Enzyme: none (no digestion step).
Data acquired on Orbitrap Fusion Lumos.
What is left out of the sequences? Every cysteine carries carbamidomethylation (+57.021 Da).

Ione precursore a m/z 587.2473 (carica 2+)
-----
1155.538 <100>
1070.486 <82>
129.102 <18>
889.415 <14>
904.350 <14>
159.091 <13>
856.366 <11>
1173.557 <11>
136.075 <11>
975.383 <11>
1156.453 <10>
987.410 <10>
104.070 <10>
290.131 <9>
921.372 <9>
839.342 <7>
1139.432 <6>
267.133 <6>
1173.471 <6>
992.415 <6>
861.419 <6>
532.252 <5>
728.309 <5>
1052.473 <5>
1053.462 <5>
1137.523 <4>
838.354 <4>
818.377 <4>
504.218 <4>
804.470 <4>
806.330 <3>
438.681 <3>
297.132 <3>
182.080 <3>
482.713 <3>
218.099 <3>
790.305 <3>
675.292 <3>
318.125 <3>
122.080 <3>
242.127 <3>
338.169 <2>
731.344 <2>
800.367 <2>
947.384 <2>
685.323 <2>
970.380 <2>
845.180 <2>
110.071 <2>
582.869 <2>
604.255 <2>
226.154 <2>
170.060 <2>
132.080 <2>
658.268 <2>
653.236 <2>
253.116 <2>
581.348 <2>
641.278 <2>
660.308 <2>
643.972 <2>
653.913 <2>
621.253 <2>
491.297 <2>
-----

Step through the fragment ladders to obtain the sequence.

In neutral form, the 2+ precursor at m/z 587.2473 has a mass of 1172.480 Da.

Start at 19.018 (water plus a proton) and follow the y series from the C-terminus:
y1 182.080: +163.062 = Y
y2 253.116: +71.036 = A
y4 504.218: +251.102 = tentatively H + N, order unknown
y5 641.278: +137.060 = H
y6 728.309: +87.031 = S
y7 856.366: +128.057 = Q
y8 987.410: +131.044 = M
How far from the last y ion to MH+? 186.08 = W

The b series is read from the N-terminus and starts from a proton (1.007):
b2 318.125: +317.118 = tentatively M + W, order unknown
b 921.372: +603.247 = a stretch that the mass alone does not identify
b 992.415: +71.043 = A
Remainder from the last b ion to MH+ minus water: 163.06 = Y

Reading, N- to C-terminus: WMQSH[251.102 Da]AY (unresolved stretches are given as masses).

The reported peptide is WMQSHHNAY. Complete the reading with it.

HN accounts for the 251.102 gap (calc. 251.102).
Its calculated mass is 1172.482 Da, and the precursor gives 1172.480.

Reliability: high, 99%
Marked peaks: 110.07 imm. H, 136.08 imm. Y, 159.09 imm. W, 182.08 y1, 253.12 y2, 290.13 a2, 318.13 b2, 504.22 y4, 641.28 y5, 728.31 y6, 790.31 b6-NH3, 838.35 y7-H2O, 839.34 y7-NH3, 856.37 y7, 904.35 b7-NH3, 921.37 b7, 970.38 y8-NH3, 975.38 b8-NH3, 987.41 y8, 992.42 b8